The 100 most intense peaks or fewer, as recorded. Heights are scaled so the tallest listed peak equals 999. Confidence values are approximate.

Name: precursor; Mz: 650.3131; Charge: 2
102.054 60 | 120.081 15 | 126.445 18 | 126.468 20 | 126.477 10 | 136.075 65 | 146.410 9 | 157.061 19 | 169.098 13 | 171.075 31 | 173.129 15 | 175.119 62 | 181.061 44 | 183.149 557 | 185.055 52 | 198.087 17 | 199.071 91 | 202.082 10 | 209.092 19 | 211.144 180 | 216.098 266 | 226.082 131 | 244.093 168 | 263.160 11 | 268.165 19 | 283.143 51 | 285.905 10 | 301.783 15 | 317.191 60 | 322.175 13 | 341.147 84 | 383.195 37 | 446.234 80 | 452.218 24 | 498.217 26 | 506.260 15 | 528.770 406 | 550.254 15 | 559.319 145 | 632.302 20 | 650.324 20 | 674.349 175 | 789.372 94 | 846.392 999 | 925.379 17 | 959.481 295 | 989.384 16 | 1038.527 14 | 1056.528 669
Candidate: NEPIGDDIEAAR - 0.99
Mods: none
Monoisotopic mass: 1298.6103 Da
Precursor mass error: +1.1 ppm
Cleavages seen: 9 of 11
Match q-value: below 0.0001
Species: Sordaria macrospora
Peak assignments:
  102.054 immonium E
  175.119 y1
  183.149 internal PI-CO
  211.144 internal PI
  216.098 a2
  226.082 b2-H2O
  244.093 b2
  268.165 internal PIG
  317.191 y3
  341.147 b3
  383.195 internal PIGD
  446.234 y4
  498.217 internal PIGDD
  528.770 y10 2+
  559.319 y5
  674.349 y6
  789.372 y7
  846.392 y8
  959.481 y9
  1038.527 y10-H2O
  1056.528 y10

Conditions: Sample: Sordaria macrospora. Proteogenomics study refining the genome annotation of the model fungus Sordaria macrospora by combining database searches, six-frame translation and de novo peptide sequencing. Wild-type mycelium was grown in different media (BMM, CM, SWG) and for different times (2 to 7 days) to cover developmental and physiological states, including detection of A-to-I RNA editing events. Recorded for this sample: strain: R19027 (wild type); genotype: wild type; genome: PRJNA391581; material: mycelium; time: 7 days; medium: BMM liquid medium; method: trypsin digestion, pH 8. The enzyme used for digestion was trypsin.